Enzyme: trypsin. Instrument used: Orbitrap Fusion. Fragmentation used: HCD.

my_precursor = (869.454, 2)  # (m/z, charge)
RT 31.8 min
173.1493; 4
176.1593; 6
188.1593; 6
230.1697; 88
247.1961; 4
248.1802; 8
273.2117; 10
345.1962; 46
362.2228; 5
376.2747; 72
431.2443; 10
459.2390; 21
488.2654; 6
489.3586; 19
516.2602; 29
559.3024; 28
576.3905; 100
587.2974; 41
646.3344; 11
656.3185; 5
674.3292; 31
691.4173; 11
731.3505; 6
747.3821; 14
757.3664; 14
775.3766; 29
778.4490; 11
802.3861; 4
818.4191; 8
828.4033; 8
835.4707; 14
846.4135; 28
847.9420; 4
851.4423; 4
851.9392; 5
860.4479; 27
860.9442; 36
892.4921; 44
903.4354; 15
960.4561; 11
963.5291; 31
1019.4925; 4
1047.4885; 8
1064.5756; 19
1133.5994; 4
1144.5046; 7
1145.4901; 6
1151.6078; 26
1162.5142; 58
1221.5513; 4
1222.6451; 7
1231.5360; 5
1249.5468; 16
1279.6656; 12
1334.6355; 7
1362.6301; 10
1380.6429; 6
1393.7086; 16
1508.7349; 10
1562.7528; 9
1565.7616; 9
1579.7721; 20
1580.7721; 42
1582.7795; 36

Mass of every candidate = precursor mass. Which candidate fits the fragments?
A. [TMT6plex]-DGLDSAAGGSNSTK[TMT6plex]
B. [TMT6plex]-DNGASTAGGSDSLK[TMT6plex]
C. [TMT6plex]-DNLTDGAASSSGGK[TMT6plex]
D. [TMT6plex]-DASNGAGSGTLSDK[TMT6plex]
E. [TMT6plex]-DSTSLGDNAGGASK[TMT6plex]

Selected: B, [TMT6plex]-DNGASTAGGSDSLK[TMT6plex]. Matched b and y ions by option: 4 for A, 26 for B, 6 for C, 9 for D and 5 for E.

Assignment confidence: very strong
Peak identities:
whole tag	230.17
b1	345.20
y1	376.27
a2	431.24
b2	459.24
a3	488.27
y2	489.36
b3	516.26
a4	559.30
y3	576.39
b4	587.30
a5	646.33
b5-18	656.32
b5	674.33
y4	691.42
a6	747.38
b6-18	757.37
b6	775.38
y5	778.45
a7	818.42
b7-18	828.40
y6	835.47
b7	846.41
precursor-18^2+	860.45
precursor-17^2+	860.94
y7	892.49
b8	903.44
b9	960.46
y8	963.53
a10	1019.49
b10	1047.49
y9	1064.58
y10-18	1133.60
b11-18	1144.50
b11-17	1145.49
y10	1151.61
b11	1162.51
a12	1221.55
y11	1222.65
b12-18	1231.54
b12	1249.55
y12	1279.67
a13	1334.64
b13	1362.63
y13	1393.71